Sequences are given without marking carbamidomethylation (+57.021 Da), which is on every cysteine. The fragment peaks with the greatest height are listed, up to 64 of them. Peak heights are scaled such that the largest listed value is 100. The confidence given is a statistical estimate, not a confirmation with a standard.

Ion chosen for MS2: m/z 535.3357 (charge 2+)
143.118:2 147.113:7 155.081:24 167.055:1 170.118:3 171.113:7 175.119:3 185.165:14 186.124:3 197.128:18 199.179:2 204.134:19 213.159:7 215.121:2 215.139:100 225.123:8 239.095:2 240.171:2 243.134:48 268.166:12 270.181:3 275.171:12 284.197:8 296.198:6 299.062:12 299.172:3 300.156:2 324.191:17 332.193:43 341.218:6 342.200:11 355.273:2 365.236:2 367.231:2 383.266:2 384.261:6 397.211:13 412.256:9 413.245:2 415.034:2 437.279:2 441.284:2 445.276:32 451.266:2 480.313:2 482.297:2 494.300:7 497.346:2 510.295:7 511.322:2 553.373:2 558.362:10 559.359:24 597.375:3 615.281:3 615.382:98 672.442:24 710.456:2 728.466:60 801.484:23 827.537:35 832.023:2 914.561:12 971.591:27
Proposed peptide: EIVLGLLGAGK, probability 99%
Mods: none | Elemental formula: C49H88N12O14 | Error: +2.4 ppm | Protein match: Transcriptional regulator (B9G79_06340, A0A1Z3N6U6) | Organism: Bdellovibrio bacteriovorus | Observed mass: 1068.657 Da | Order not fixed by the main ion series: E1-I2
Peak identities:
- LG-CO internal, 143.12
- y1, 147.11
- LG internal, 171.11
- IV-CO internal, 185.17
- y2-H2O, 186.12
- y2, 204.13
- IV internal, 213.16
- a2, 215.14
- b2-H2O, 225.12
- b2, 243.13
- VLG internal, 270.18
- y3, 275.17
- LGL internal, 284.20
- LGAG internal, 299.17
- b3-H2O, 324.19
- y4, 332.19
- GLLG internal, 341.22
- b3, 342.20
- IVLG internal, 383.27
- b4-H2O, 437.28
- y5, 445.28
- b5-H2O, 494.30
- y6, 558.36
- y7, 615.38
- y8, 728.47
- y9, 827.54

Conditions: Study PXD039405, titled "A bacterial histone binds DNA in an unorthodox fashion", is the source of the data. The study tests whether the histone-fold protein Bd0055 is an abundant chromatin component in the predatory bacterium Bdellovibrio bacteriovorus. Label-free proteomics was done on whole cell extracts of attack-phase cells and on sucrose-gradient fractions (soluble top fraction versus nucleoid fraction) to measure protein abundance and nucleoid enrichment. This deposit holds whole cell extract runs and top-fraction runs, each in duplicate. Whole cell extracts or sucrose-gradient fractions digested with LysC/trypsin (iST PreOmics kit); nano-LC C18 with DMSO/formic acid gradients; data-dependent positive mode on Q Exactive (HCD) or LTQ Orbitrap Velos (CID); MaxQuant label-free quantification. Sample conditions: organism: Bdellovibrio bacteriovorus; material: cells; extract: whole cell extract; method: Q Exactive, HCD, 120 min gradient. enzyme=trypsin. Fragmentation method: HCD.